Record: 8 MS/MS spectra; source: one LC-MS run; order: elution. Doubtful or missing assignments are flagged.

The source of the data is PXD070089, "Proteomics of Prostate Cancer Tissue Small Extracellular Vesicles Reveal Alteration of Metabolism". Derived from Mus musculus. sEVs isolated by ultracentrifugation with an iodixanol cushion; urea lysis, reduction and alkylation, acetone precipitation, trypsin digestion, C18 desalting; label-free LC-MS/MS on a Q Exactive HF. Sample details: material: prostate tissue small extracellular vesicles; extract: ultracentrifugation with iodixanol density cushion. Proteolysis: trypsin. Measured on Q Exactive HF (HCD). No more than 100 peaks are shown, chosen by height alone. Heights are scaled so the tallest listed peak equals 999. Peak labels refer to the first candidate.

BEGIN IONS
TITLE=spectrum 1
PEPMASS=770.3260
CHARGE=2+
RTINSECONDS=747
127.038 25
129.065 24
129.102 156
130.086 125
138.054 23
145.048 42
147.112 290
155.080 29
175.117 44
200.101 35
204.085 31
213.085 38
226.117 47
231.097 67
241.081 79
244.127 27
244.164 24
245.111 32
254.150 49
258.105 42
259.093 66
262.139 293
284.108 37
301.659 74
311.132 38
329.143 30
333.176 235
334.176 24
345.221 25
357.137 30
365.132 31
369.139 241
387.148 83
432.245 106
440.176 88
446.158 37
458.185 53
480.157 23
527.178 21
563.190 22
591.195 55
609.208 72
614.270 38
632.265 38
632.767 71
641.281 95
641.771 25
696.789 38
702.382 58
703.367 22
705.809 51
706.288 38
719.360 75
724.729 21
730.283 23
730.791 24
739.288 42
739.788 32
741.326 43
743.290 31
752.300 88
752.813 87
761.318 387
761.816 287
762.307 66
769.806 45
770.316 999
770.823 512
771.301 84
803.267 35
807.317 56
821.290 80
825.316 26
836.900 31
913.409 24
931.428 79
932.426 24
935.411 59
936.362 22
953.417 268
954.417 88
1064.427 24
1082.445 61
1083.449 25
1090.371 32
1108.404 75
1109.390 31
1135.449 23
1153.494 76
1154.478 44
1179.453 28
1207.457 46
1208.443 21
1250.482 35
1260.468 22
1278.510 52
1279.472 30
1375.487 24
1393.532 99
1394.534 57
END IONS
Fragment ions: 147.11 y1 +K, 262.14 y2 +D, 333.18 y3 +A, 432.25 y4 +V, 719.36 y7 +GTE, 953.42 y9 +PD(na), 1082.45 y10 +E, 1153.49 y11 +A, 641.28 y12^2 +Q, 705.81 y13^2 +E, 259.09 b2 +EE, 387.15 b3 +Q, 458.19 b4 +A, 821.29 b7 +EPD(na), 1108.40 b10 +GTE, 1207.46 b11 +V, 1278.51 b12 +A, 1393.53 b13 +D, 129.10 y1-18, 130.09 y1-17, 244.13 y2-18, 245.11 y2-17, 935.41 y9-18, 632.77 y12-17^2, 696.79 y13-18^2, 241.08 b2-18, 369.14 b3-18, 440.18 b4-18, 231.10 a2, 761.32 precursor-18^2, 200.10 internal QA, 258.11 internal EQ, 311.13 internal EQA-18, 329.14 internal EQA, 334.18 y3+i, 761.82 precursor-18^2+i, 954.42 y9+i, 1083.45 y10+i, 1394.53 b13+i
ID: EEQAEPDGTEVADK with a sodium ion in place of a proton (+21.982 Da) (unlocalised)
How sure: 90%

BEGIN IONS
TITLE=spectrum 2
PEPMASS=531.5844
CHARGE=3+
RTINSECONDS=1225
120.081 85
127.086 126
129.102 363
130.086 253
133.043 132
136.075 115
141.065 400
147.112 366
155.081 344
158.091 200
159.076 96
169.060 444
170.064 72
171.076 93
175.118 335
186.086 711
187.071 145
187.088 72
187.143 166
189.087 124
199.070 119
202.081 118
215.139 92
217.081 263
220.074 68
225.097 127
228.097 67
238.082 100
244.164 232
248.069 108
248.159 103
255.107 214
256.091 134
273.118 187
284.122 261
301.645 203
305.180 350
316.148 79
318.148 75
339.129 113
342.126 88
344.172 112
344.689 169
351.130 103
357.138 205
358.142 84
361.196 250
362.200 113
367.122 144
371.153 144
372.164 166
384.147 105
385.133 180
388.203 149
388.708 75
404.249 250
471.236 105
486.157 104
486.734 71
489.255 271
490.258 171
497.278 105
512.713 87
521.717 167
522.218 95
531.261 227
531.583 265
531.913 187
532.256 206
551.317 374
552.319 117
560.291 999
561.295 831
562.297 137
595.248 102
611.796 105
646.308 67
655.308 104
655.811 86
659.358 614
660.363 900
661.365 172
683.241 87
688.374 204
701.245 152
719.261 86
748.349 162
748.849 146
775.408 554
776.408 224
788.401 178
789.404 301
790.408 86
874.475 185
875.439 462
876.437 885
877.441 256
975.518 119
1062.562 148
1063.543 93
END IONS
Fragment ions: 147.11 y1 +K, 248.16 y2 +T, 305.18 y3 +G, 404.25 y4 +V, 551.32 y5 +F, 688.37 y6 +H, 344.69 y6^2, 775.41 y7 +S, 388.20 y7^2, 874.48 y8 +V, 975.52 y9 +T, 1062.56 y10 +S, 611.80 y11^2 +C(cam), 655.31 y12^2 +S, 748.35 y14^2 +GE, 155.08 b2 +PG, 284.12 b3 +E, 371.15 b4 +S, 719.26 b7 +C(cam)ST, 521.72 b10^2 +VSH, 595.25 b11^2 +F, 129.10 y1-18, 130.09 y1-17, 646.31 y12-18^2, 701.25 b7-18, 512.71 b10-18^2, 127.09 a2, 531.58 precursor^3, 372.16 internal SHF, 471.24 internal VSHF, 120.08 immonium F, 133.04 immonium C(cam), 388.71 y7^2+i, 522.22 b10^2+i, 531.91 precursor^3+i, 552.32 y5+i, 655.81 y12^2+i, 748.85 y14^2+i, 776.41 y7+i
ID: PGESC(cam)STVSHFVGTK
How sure: 99%

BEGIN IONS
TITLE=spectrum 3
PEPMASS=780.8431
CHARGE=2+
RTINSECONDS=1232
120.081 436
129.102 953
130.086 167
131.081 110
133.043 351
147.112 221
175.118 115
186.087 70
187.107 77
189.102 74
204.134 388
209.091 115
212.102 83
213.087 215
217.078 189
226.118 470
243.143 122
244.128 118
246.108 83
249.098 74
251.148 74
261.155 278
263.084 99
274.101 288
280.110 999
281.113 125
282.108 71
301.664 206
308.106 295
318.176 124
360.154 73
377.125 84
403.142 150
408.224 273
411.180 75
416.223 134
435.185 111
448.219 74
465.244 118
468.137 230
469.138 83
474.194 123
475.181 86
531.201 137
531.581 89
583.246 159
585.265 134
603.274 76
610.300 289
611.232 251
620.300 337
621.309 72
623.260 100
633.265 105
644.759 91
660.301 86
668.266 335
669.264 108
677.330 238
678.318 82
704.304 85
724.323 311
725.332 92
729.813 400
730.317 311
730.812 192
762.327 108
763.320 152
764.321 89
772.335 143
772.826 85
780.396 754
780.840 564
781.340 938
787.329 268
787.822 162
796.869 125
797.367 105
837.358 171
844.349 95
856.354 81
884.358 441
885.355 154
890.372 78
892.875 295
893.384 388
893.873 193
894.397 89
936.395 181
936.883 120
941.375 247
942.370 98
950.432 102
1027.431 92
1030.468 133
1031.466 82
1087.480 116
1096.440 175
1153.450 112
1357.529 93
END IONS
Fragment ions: -
ID: not identified

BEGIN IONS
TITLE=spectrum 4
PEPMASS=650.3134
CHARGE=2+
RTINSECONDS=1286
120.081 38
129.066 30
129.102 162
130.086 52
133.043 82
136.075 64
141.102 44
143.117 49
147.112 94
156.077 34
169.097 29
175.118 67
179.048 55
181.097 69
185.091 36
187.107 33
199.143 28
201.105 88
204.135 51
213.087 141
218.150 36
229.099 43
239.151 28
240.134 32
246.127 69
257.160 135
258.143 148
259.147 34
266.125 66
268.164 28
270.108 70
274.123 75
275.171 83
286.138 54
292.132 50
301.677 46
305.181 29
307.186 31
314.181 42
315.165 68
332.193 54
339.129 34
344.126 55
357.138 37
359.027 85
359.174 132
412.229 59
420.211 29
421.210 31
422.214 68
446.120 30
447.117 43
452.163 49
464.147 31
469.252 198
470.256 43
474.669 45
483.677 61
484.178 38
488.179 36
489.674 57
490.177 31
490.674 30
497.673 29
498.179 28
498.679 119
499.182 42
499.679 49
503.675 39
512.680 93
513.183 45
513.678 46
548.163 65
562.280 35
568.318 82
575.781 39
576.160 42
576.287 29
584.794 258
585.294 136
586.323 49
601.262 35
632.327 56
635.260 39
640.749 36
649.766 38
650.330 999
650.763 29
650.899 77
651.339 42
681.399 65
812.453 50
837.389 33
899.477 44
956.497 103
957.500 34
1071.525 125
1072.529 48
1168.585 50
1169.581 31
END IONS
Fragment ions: 147.11 y1 +K, 275.17 y2 +Q, 469.25 y3 +H(cam), 568.32 y4 +V, 681.40 y5 +L, 812.45 y6 +M, 899.48 y7 +S, 956.50 y8 +G, 1071.53 y9 +D, 1168.59 y10 +P, 584.79 y10^2, 229.10 b2 +MP, 344.13 b3 +D, 488.18 b5 +GS, 129.10 y1-18, 130.09 y1-17, 257.16 y2-18, 258.14 y2-17, 575.78 y10-18^2, 201.11 a2, 270.11 internal PDG, 357.14 internal PDGS, 422.21 internal VH(cam)Q, 601.26 internal PDGSML, 259.15 y2-17+i, 470.26 y3+i, 576.29 y10-18^2+i, 585.29 y10^2+i, 957.50 y8+i, 1072.53 y9+i, 1169.58 y10+i
ID: MPDGSMLVH(cam)QK
How sure: 70%

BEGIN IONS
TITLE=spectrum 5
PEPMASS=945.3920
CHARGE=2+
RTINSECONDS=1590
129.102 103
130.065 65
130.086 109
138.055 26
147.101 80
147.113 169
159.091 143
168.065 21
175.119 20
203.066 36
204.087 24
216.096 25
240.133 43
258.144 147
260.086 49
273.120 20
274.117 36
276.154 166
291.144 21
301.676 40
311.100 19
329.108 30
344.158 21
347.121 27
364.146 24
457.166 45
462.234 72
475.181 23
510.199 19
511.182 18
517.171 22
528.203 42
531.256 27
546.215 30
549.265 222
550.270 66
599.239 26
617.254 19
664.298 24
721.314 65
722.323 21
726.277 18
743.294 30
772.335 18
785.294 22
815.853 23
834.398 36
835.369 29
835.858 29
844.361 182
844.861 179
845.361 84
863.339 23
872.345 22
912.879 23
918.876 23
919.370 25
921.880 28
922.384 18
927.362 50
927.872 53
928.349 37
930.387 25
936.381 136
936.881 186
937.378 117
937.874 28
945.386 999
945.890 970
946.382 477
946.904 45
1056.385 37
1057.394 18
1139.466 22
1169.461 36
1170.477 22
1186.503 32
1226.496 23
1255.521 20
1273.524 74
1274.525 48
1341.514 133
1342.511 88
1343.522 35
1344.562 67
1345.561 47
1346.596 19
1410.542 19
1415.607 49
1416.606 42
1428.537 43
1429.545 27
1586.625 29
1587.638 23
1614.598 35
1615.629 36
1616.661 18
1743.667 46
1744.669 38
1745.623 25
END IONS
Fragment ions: 147.11 y1 +K, 276.15 y2 +E, 462.23 y3 +W, 549.27 y4 +S, 664.30 y5 +D, 721.31 y6 +G, 834.40 y7 +L, 1186.50 y10 +SNE(na), 1273.52 y11 +S, 1344.56 y12 +A, 1415.61 y13 +A, 772.34 y14^2 +Q, 815.85 y15^2 +S, 844.36 y16^2 +G, 203.07 b2 +SD, 260.09 b3 +G, 347.12 b4 +S, 475.18 b5 +Q, 546.22 b6 +A, 617.25 b7 +A, 1056.39 b11, 1169.46 b12 +L, 1226.50 b13 +G, 1341.51 b14 +D, 1428.54 b15 +S, 1614.60 b16 +W, 1743.67 b17 +E, 129.10 y1-18, 130.09 y1-17, 258.14 y2-18, 531.26 y4-18, 1255.52 y11-18, 835.37 y16-18^2, 835.86 y16-17^2, 329.11 b4-18, 457.17 b5-18, 528.20 b6-18, 599.24 b7-18, 1410.54 b15-18, 1586.63 a16, 936.38 precursor-18^2, 936.88 precursor-17^2, 945.39 precursor^2, 216.10 internal SQ, 273.12 internal GSQ, 274.12 internal SW, 344.16 internal GSQA, 159.09 immonium W, 550.27 y4+i, 722.32 y6+i, 844.86 y16^2+i, 845.36 y16^2+2i, 937.38 precursor-17^2+i, 937.87 precursor-17^2+2i, 945.89 precursor^2+i, 1057.39 b11+i, 1274.53 y11+i, 1342.51 b14+i, 1343.52 b14+2i, 1345.56 y12+i, 1416.61 y13+i, 1429.55 b15+i, 1587.64 a16+i, 1744.67 b17+i
ID: SDGSQAASSNELGDSWEK, carrying a sodium ion in place of a proton (+21.982 Da) at an undetermined site
How sure: 90%

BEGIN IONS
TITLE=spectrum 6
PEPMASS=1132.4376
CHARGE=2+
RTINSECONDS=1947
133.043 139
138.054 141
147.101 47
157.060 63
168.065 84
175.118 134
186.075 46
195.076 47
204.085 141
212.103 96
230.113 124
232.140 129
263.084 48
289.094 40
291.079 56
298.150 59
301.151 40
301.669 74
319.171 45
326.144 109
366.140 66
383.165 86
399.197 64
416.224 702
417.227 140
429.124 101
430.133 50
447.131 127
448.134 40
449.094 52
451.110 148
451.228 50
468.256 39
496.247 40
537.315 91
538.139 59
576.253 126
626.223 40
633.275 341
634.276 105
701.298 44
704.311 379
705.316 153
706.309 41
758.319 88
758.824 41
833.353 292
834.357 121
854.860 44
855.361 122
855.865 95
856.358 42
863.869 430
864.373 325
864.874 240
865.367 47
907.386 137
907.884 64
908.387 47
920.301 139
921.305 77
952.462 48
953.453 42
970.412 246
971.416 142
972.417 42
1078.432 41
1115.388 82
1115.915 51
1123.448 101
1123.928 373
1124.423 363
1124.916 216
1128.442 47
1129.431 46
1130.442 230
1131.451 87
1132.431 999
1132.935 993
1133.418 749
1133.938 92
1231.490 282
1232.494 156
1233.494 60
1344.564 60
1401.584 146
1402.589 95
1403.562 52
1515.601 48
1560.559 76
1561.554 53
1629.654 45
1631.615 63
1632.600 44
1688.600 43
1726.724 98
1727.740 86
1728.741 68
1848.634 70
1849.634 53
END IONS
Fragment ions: 175.12 y1 +R, 232.14 y2 +G, 319.17 y3 +S, 416.22 y4 +P, 576.25 y5 +C(cam), 633.28 y6 +G, 704.31 y7 +A, 833.35 y8 +E, 970.41 y9 +H, 1130.44 y10 +C(cam), 1231.49 y11 +T, 1344.56 y12 +L, 1401.58 y13 +G, 701.30 y13^2, 758.32 y14^2 +N, 1726.72 y16 +PN, 863.87 y16^2, 907.39 y17^2 +S, 291.08 b2 +C(pyrocam)F, 451.11 b3 +C(cam), 538.14 b4 +S, 920.30 b8, 1560.56 b13, 1631.62 b14 +A, 1688.60 b15 +G, 1848.63 b16 +C(cam), 399.20 y4-17, 854.86 y16-18^2, 855.36 y16-17^2, 263.08 a2, 1123.93 precursor-17^2, 1132.43 precursor^2, 212.10 internal PN, 289.09 internal AGC(cam), 326.14 internal PNN, 383.17 internal PNNG, 496.25 internal PNNGL, 133.04 immonium C(cam), 417.23 y4+i, 634.28 y6+i, 705.32 y7+i, 758.82 y14^2+i, 834.36 y8+i, 855.87 y16-17^2+i, 864.37 y16^2+i, 864.87 y16^2+2i, 907.88 y17^2+i, 908.39 y17^2+2i, 921.31 b8+i, 971.42 y9+i, 972.42 y9+2i, 1124.42 precursor-17^2+i, 1124.92 precursor-17^2+2i, 1131.45 y10+i, 1132.94 precursor^2+i, 1232.49 y11+i, 1233.49 y11+2i, 1402.59 y13+i, 1561.55 b13+i, 1727.74 y16+i, 1728.74 y16+2i, 1849.63 b16+i
ID: C(pyrocam)FC(cam)SPNNGLTC(cam)HEAGC(cam)PSGR
How sure: 75%

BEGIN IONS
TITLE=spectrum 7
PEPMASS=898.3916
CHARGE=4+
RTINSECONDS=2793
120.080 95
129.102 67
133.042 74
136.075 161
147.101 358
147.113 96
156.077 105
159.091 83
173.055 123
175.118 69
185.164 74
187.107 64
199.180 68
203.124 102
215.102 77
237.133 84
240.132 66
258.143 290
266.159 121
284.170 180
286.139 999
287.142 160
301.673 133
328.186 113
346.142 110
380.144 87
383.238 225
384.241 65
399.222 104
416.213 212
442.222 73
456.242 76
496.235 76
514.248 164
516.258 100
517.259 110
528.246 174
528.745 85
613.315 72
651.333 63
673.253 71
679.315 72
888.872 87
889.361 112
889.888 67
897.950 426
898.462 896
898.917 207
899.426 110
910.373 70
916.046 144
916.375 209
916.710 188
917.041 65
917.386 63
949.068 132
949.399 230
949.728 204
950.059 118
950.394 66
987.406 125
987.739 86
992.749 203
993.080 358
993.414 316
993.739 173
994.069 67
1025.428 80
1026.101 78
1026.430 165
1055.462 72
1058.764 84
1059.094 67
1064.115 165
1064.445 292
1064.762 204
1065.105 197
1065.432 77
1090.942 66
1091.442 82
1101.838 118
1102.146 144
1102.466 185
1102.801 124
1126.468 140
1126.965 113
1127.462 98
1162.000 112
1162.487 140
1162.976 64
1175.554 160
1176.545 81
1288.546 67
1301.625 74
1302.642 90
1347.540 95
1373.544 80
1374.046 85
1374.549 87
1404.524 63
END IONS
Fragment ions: 147.11 y1 +K, 284.17 y2 +H, 383.24 y3 +V, 442.22 y7^2, 528.25 y9^2 +GD, 888.87 y16^2, 1025.43 y18^2 +LC(cam), 1090.94 y19^2 +M, 1126.47 y20^2 +A, 1162.00 y21^2 +A, 1373.54 y25^2, 916.05 y25^3, 949.07 y26^3 +V, 992.75 y27^3 +M, 1064.12 y29^3 +DV, 173.06 b2 +DG, 286.14 b3 +L, 399.22 b4 +L, 514.25 b5 +D, 613.32 b6 +V, 1102.47 b31^3, 129.10 y1-18, 266.16 y2-18, 496.24 b5-18, 258.14 a3, 187.11 internal DV-28, 215.10 internal DV, 237.13 internal VH, 328.19 internal LDV, 346.14 internal DVM, 120.08 immonium F, 133.04 immonium C(cam), 287.14 b3+i, 384.24 y3+i, 528.75 y9^2+i, 916.38 y25^3+i, 916.71 y25^3+2i, 917.04 y25^3+3i, 949.40 y26^3+i, 949.73 y26^3+2i, 950.06 y26^3+3i, 993.08 y27^3+i, 993.41 y27^3+2i, 1064.45 y29^3+i, 1091.44 y19^2+i, 1102.80 b31^3+i, 1126.97 y20^2+i, 1127.46 y20^2+2i, 1374.05 y25^2+i, 1374.55 y25^2+2i
ID: DGLLDVMVGDNHAAMLC(cam)GAC(cam)GNFDGDRN(deam)NDVHK isolated at M+2
How sure: 55%
Alternative assignments: DGLLDVMVGDNHAAMLC(cam)GAC(cam)GNFDGDRNN(deam)DVHK isolated at M+2 - 30%

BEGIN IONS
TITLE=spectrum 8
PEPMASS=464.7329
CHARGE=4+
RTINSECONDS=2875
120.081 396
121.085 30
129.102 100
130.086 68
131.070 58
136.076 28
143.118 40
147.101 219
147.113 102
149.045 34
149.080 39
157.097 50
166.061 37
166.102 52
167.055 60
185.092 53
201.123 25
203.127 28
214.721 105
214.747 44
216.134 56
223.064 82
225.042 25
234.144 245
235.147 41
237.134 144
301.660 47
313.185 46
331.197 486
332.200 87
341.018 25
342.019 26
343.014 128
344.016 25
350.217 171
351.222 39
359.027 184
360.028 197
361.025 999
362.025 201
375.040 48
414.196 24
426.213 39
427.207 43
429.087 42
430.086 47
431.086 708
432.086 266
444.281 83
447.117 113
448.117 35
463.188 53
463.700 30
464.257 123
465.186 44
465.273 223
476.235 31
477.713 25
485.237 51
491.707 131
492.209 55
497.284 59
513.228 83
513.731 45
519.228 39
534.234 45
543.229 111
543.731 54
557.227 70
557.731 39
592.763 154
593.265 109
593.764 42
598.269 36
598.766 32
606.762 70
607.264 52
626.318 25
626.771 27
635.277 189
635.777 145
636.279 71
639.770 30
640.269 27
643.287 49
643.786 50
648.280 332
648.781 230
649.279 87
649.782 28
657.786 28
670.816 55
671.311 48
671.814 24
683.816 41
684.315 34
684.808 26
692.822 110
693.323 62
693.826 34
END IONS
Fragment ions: 147.11 y1 +K, 234.14 y2 +S, 331.20 y3 +P, 166.10 y3^2, 444.28 y4 +I, 237.13 b2 +VH, 350.22 b3 +I, 497.28 b4 +F, 491.71 b8^2, 557.23 b9^2 +M, 606.76 b10^2 +V, 129.10 y1-18, 130.09 y1-17, 216.13 y2-18, 313.19 y3-18, 157.10 y3-18^2, 534.23 y10-17^2, 598.27 y11-17^2, 648.28 b11-18^2, 120.08 immonium F, 121.09 immonium F+i, 235.15 y2+i, 332.20 y3+i, 351.22 b3+i, 492.21 b8^2+i, 557.73 b9^2+i, 598.77 y11-17^2+i, 607.26 b10^2+i, 648.78 b11-18^2+i, 649.28 b11-18^2+2i, 649.78 b11-18^2+3i
ID: VHIFFQDGMVTVIPSK with a calcium ion in place of two protons (+37.947 Da) (unlocalised)
How sure: 90%